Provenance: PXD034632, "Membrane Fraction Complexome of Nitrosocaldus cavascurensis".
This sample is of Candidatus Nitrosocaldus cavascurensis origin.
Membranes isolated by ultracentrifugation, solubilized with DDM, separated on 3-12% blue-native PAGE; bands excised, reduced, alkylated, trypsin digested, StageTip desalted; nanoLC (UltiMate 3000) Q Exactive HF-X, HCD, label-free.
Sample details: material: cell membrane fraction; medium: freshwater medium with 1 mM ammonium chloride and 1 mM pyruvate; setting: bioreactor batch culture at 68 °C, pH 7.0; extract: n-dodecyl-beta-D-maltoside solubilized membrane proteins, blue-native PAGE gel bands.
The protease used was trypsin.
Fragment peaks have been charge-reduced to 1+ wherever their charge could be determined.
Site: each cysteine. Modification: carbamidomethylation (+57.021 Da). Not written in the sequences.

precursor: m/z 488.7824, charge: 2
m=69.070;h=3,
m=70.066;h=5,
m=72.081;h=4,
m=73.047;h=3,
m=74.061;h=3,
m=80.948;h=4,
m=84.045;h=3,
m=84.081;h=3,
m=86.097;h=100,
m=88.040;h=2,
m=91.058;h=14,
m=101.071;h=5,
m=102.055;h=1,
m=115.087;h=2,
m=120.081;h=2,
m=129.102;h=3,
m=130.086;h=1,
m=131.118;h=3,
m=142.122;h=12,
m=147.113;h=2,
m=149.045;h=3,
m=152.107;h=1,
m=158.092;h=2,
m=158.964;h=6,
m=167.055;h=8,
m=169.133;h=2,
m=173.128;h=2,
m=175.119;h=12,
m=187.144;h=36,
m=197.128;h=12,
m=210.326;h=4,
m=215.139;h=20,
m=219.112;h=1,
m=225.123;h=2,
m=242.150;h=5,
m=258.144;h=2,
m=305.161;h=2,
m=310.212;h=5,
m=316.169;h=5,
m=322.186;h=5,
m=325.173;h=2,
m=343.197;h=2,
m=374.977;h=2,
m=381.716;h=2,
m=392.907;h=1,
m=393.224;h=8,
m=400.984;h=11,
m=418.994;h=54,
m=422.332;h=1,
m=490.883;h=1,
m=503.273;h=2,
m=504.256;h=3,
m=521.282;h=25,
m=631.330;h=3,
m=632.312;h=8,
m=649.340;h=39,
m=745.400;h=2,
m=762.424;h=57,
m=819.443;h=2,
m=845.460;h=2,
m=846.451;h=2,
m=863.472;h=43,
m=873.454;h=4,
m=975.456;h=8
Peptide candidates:
- ITLQQAFR, probability 0.99
Monoisotopic mass: 975.5502 Da
Mass error: +0.1 ppm
Share of listed intensity explained: 69%
Source protein: Uncharacterized protein (NCAV_1029, A0A2K5ARD3)
Protein positions: 187-194
Organism: Candidatus Nitrosocaldus
Matched peaks: imm. T (74.061), imm. Q-NH3 (84.045), imm. L/I (86.097), imm. Q (101.071), imm. F (120.081), y1-NH3 (158.092), y1 (175.119), a2 (187.144), b2-H2O (197.128), b2 (215.139), int(AF) (219.112), int(LQ) (242.150), y2-NH3 (305.161), b3-H2O (310.212), y2 (322.186), y5^2 (325.173), int(TLQ) (343.197), y6^2 (381.716), y3 (393.224), y4-H2O (503.273), y4-NH3 (504.256), y4 (521.282), y5-NH3 (632.312), y5 (649.340), y6-NH3 (745.400), y6 (762.424), y7-H2O (845.460), y7-NH3 (846.451), y7 (863.472)